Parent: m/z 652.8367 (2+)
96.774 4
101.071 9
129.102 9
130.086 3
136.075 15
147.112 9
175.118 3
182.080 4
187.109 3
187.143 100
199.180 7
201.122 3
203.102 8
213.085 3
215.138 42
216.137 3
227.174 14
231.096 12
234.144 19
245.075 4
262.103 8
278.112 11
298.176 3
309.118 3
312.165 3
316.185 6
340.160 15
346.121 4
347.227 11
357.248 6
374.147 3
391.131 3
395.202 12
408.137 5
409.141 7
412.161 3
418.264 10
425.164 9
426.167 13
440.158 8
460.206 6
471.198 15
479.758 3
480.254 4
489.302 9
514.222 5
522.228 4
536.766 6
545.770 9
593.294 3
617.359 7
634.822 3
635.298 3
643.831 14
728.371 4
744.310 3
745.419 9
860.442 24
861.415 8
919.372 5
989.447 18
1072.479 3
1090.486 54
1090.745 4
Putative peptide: TLTEDQQAALSK - 0.99
Modifications: none | Error: -2.4 ppm | Share of listed intensity explained: 52% | Precursor neutral mass: 1303.659 Da | Peptide ends: one end was not made by the enzyme | Stretches of unproven order: T1-L2
Interpreted peaks: imm. Q 101.071 | y1-H2O 129.102 | y1-NH3 130.086 | y1 147.112 | a2 187.143 | int(LS) 201.122 | int(TE-CO) 203.102 | int(TE-H2O) 213.085 | b2 215.138 | int(TE) 231.096 | y2 234.144 | int(ED) 245.075 | b3-H2O 298.176 | b3 316.185 | int(TED) 346.121 | y3 347.227 | y4 418.264 | y5 489.302 | y10-H2O++ 536.766 | y10++ 545.770 | y6 617.359 | precursor-H2O++ 643.831 | y7 745.419 | y8 860.442

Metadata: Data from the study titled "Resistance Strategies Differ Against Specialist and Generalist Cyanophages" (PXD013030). The sample: organism: Synechococcus; treatment: cyanophage infection. Enzymatic digestion was performed using trypsin. MS instrument: Q Exactive | fragmentation: HCD.